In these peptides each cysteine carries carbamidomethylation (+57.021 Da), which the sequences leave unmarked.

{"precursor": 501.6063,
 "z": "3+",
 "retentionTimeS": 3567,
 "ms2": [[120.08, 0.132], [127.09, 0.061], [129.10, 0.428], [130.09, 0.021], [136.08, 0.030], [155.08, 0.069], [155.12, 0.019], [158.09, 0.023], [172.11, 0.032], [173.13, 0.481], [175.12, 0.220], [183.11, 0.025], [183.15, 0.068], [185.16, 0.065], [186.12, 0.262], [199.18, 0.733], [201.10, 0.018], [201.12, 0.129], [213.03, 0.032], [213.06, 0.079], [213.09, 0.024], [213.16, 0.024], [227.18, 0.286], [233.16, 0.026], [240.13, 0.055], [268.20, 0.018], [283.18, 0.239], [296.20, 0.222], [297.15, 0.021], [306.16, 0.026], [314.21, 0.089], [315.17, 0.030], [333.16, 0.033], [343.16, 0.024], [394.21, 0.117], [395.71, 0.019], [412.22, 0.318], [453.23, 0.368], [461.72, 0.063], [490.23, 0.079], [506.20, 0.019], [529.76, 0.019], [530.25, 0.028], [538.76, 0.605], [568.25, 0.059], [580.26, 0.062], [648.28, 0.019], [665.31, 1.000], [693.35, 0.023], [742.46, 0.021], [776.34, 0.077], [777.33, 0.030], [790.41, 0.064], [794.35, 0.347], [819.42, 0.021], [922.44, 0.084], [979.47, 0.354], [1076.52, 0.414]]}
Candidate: ILSIPGKEPDFMR [0.99]
Mods: none | Elemental formula: C68H111N17O19S | Calculated mass: 1501.7963 Da | Error: +0.5 ppm | Share of listed intensity explained: 84% | Taxon: Dreissena polymorpha | Residues the ladder does not order: none
Explained peaks:
y1: 175.12
y2: 306.16
y3: 453.23
y4: 568.25
y5: 665.31
y5^2: 333.16
y6: 794.35
y7: 922.44
y7^2: 461.72
y8: 979.47
y8^2: 490.23
y9: 1076.52
y9^2: 538.76
b2: 227.18
b3: 314.21
y1-NH3: 158.09
y5-NH3: 648.28
y6-H2O: 776.34
y6-NH3: 777.33
y9-H2O^2: 529.76
y9-NH3^2: 530.25
b3-H2O: 296.20
a2: 199.18
int(PG-CO): 127.09
int(PG): 155.08
int(LS-CO): 173.13
int(LS-H2O): 183.11
int(GK): 186.12
int(LS): 201.12
int(PD): 213.09
int(PGK): 283.18
int(GKE-H2O): 297.15
int(GKE): 315.17
int(PGKE): 412.22
Imm-F: 120.08

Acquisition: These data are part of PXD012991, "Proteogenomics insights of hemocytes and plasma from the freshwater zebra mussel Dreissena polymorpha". Organism of origin: Dreissena polymorpha. Enzyme used for proteolysis: trypsin. The instrument in this experiment was Q Exactive.